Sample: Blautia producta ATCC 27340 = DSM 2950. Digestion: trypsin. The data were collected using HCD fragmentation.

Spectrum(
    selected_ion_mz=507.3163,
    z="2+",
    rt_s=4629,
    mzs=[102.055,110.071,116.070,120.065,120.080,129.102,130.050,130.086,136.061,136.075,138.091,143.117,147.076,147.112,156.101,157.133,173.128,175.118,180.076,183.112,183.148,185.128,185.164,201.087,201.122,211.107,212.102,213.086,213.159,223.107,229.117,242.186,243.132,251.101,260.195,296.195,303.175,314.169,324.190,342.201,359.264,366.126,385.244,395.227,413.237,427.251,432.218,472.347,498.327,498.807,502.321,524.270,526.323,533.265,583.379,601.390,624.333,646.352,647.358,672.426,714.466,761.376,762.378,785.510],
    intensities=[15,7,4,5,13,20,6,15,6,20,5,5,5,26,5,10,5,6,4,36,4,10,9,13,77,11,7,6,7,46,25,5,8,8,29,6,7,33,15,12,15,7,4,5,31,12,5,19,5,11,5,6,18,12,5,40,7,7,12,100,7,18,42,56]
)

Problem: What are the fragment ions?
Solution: 147.112 y1; 260.195 y2; 359.264 y3; 472.347 y4; 601.390 y5; 672.426 y6; 785.510 y7; 229.117 b2; 342.201 b3; 413.237 b4; 129.102 y1-18; 130.086 y1-17; 242.186 y2-18; 583.379 y5-18; 211.107 b2-18; 324.190 b3-18; 395.227 b4-18; 524.270 b5-18; 102.055 a1; 201.122 a2; 385.244 a4; 157.133 internal IA-28; 185.128 internal IA; 185.164 internal VI-28; 201.087 internal AE; 213.159 internal VI; 243.132 internal EI; 314.169 internal IAE; 427.251 internal IAEI

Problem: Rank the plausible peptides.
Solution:
- EVIAEIVIK (0.99)

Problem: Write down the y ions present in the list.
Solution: y1, y2, y3, y4, y5, y6 and y7.

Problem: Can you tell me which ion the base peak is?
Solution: The ion y6 gives the peak at m/z 672.426; it corresponds to the last 6 residues (AEIVIK), charge 1+.